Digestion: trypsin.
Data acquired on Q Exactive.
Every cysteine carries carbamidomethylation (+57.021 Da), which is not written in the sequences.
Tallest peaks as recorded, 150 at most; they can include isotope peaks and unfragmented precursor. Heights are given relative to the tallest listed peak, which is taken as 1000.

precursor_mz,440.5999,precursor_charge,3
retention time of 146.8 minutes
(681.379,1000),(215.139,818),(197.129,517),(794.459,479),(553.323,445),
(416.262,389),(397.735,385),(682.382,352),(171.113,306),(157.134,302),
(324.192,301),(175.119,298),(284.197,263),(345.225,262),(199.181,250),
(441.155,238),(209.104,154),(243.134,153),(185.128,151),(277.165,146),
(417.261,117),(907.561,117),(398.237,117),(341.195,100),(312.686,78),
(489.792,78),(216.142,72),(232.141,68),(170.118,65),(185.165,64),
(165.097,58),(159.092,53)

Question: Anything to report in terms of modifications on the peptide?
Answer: No reportable modification.

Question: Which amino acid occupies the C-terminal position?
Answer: R = arginine.

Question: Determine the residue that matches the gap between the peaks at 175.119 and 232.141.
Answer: The observed gap, 57.022, agrees with the residue mass of glycine (G), 57.021.

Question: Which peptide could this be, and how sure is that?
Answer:
1. EIVALLGAHALGR	99%

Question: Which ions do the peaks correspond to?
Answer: AL-CO internal = 157.134 | VA internal = 171.113 | y1 = 175.119 | AL internal = 185.128 | AH internal = 209.104 | a2 = 215.139 | a2+i = 216.142 | y2 = 232.141 | b2 = 243.134 | y5²⁺ = 277.165 | IVA internal = 284.197 | y6²⁺ = 312.686 | b3-H2O = 324.192 | y7²⁺ = 341.195 | y3 = 345.225 | y8²⁺ = 397.735 | y8²⁺+i = 398.237 | y4 = 416.262 | y4+i = 417.261 | y10²⁺ = 489.792 | y5 = 553.323 | y7 = 681.379 | y7+i = 682.382 | y8 = 794.459 | y9 = 907.561

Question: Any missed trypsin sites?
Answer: There are none.

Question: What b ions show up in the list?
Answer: b2.